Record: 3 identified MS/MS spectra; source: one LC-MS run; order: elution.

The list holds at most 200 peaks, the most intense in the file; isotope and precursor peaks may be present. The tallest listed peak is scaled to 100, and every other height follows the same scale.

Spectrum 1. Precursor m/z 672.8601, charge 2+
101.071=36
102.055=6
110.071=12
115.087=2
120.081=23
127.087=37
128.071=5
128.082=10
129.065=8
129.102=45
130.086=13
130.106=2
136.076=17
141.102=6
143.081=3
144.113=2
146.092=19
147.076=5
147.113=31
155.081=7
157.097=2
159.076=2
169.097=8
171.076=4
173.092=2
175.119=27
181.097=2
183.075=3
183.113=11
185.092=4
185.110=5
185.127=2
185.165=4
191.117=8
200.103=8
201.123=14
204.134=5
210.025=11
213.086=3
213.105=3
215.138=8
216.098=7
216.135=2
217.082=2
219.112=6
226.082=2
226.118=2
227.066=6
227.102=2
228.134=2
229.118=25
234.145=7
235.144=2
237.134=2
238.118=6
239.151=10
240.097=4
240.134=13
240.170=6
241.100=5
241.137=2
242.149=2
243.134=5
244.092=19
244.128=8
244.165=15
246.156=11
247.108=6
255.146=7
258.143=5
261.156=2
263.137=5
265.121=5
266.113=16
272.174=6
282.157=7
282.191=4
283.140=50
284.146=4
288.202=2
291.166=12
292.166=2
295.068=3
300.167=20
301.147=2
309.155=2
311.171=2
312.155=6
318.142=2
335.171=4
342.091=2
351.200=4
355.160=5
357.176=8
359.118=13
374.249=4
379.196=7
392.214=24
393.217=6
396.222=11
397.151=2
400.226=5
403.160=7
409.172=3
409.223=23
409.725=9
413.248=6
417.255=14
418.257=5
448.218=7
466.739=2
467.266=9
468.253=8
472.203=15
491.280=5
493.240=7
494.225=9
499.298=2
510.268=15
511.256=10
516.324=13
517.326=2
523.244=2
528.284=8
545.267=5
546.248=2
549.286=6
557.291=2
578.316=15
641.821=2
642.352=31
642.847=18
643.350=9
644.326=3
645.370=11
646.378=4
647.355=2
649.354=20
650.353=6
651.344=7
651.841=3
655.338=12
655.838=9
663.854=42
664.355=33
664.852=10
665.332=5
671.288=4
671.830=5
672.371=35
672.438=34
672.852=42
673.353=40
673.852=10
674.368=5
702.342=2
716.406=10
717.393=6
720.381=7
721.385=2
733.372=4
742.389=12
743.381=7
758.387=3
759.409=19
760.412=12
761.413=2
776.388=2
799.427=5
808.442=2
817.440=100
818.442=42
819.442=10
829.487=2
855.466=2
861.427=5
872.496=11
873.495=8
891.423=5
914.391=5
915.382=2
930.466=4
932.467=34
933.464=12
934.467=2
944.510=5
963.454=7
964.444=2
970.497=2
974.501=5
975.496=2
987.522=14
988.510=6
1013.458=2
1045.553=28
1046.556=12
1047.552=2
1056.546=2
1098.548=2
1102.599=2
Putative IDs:
* [Carbamyl]-QKLDPAASVTGSK (prob. 99%)
Calculated monoisotopic mass: 1343.7045 Da
Source protein: Proliferation marker protein Ki-67 (MKI67, P46013)
Organism: Homo sapiens
Fragment assignments:
- 101.071: imm. Q
- 129.102: y1-H2O
- 130.086: y1-NH3
- 130.106: y1-H2O iso1
- 147.113: y1
- 216.135: y2-H2O
- 234.145: y2
- 240.134: internal-PAA
- 241.137: internal-PAA iso1
- 258.143: internal-ASV
- 272.174: a2
- 282.157: b2-H2O
- 283.140: b2-NH3
- 284.146: b2-NH3 iso1
- 291.166: y3
- 292.166: y3 iso1
- 300.167: b2
- 355.160: internal-DPAA
- 392.214: y4
- 393.217: y4 iso1
- 396.222: b3-NH3
- 409.223: y9(2+)
- 409.725: y9(2+) iso1
- 413.248: b3
- 466.739: y10(2+)
- 468.253: b9-H2O(2+)
- 491.280: y5
- 510.268: b4-H2O
- 511.256: b4-NH3
- 528.284: b4
- 578.316: y6
- 649.354: y7
- 650.353: y7 iso1
- 663.854: precursor-H2O(2+)
- 664.355: precursor-H2O(2+) iso1
- 664.852: precursor-H2O(2+) iso2
- 720.381: y8
- 721.385: y8 iso1
- 799.427: y9-H2O
- 817.440: y9
- 818.442: y9 iso1
- 819.442: y9 iso2
- 932.467: y10
- 933.464: y10 iso1
- 934.467: y10 iso2
- 1045.553: y11
- 1046.556: y11 iso1
- 1047.552: y11 iso2

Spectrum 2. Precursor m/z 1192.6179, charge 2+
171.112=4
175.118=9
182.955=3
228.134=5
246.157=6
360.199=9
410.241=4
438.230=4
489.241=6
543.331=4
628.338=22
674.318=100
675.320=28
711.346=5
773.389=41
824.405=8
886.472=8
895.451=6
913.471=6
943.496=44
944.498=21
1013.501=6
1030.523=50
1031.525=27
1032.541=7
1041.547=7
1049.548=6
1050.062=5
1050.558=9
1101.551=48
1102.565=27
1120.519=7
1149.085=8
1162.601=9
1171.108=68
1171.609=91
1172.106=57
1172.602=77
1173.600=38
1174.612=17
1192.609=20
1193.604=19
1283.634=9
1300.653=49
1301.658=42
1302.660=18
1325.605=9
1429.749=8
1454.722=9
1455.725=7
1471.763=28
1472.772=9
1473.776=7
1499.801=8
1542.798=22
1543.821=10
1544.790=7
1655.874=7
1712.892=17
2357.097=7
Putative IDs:
* GLGLDESGLAK[Carbamyl]QAASGLVGQENAR (prob. 99%)
Calculated monoisotopic mass: 2383.2092 Da
Source protein: RuvB-like 1 (RUVBL1, Q9Y265)
Organism: Homo sapiens
Fragment assignments:
- 171.112: b2
- 175.118: y1
- 228.134: b3
- 246.157: y2
- 360.199: y3
- 438.230: b5-H2O
- 489.241: y4
- 674.318: y6
- 675.320: y6 iso1
- 773.389: y7
- 824.405: b9-H2O
- 886.472: y8
- 895.451: b10-H2O
- 913.471: b10
- 943.496: y9
- 944.498: y9 iso1
- 1013.501: y10-NH3
- 1030.523: y10
- 1031.525: y10 iso1
- 1101.551: y11
- 1192.609: precursor(2+)
- 1283.634: b13
- 1300.653: y13
- 1301.658: y13 iso1
- 1302.660: y13 iso2
- 1454.722: y14-NH3
- 1455.725: y14-NH3 iso1
- 1471.763: y14
- 1472.772: y14 iso1
- 1473.776: y14 iso2
- 1542.798: y15
- 1655.874: y16
- 1712.892: y17

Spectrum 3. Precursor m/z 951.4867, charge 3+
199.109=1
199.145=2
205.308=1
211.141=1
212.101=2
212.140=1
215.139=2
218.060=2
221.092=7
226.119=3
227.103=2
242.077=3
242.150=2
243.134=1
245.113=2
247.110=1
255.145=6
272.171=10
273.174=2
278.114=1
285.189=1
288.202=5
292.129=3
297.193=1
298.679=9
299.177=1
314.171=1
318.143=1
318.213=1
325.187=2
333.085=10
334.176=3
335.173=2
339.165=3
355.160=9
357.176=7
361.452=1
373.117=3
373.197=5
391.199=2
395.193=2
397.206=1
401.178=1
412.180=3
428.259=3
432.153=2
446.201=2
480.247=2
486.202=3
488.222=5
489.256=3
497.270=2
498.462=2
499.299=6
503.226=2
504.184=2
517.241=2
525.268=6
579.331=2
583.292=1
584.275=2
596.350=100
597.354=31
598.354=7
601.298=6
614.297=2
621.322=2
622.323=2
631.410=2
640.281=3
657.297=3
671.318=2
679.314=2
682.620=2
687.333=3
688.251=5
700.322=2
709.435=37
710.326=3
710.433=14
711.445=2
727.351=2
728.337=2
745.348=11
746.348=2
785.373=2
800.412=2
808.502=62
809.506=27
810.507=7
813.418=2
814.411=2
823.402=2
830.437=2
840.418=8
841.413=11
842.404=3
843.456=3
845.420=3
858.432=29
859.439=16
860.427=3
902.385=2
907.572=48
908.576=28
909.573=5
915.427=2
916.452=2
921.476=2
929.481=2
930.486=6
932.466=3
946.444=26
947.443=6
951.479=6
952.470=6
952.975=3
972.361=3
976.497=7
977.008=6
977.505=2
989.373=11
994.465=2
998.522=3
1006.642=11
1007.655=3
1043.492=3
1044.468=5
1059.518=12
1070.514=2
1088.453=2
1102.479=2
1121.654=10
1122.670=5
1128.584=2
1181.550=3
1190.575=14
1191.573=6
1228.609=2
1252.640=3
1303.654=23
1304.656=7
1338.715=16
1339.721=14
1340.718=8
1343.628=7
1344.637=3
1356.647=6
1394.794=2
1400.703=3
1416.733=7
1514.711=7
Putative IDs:
* GYLGPEQLPDC[Carbamidomethyl]LK[Carbamyl]GC[Carbamidomethyl]DVVVIPAGVPR (prob. 99%)
Calculated monoisotopic mass: 2851.4361 Da
Source protein: Malate dehydrogenase, mitochondrial (MDH2, P40926)
Organism: Homo sapiens
Fragment assignments:
- 199.109: internal-PE-CO
- 199.145: internal-VV
- 218.060: internal-GC[Carbamidomethyl]
- 221.092: b2
- 226.119: internal-PAG
- 227.103: internal-PE
- 242.150: internal-QL
- 255.145: y2-NH3
- 272.171: y2
- 273.174: y2 iso1
- 285.189: internal-LK[Carbamyl]
- 298.679: y6(2+)
- 314.171: internal-DVV
- 325.187: internal-PAGV
- 333.085: internal-GC[Carbamidomethyl]D
- 334.176: b3
- 355.160: internal-PEQ
- 373.117: internal-PDC[Carbamidomethyl]
- 391.199: b4
- 397.206: internal-LGPE
- 412.180: internal-GPEQ
- 428.259: y4
- 432.153: internal-GC[Carbamidomethyl]DV
- 486.202: internal-LPDC[Carbamidomethyl]
- 499.299: y5
- 504.184: internal-K[Carbamyl]GC[Carbamidomethyl]D
- 596.350: y6
- 597.354: y6 iso1
- 598.354: y6 iso2
- 657.297: internal-PDC[Carbamidomethyl]LK[Carbamyl]
- 709.435: y7
- 710.433: y7 iso1
- 745.348: b7
- 746.348: b7 iso1
- 808.502: y8
- 809.506: y8 iso1
- 810.507: y8 iso2
- 830.437: a8
- 840.418: b8-H2O
- 841.413: b8-NH3
- 858.432: b8
- 859.439: b8 iso1
- 907.572: y9
- 908.576: y9 iso1
- 909.573: y9 iso2
- 951.479: precursor(3+)
- 1006.642: y10
- 1070.514: b10
- 1338.715: y13
- 1339.721: y13 iso1
- 1340.718: y13 iso2
- 1343.628: b12
- 1344.637: b12 iso1

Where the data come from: Organism: Homo sapiens. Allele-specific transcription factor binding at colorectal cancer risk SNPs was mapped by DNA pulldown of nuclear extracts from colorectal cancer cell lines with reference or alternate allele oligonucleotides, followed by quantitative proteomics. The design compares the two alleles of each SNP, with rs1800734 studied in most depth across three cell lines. Recorded for this sample: strain: LoVo. For digestion, trypsin was used. Fragmentation = HCD.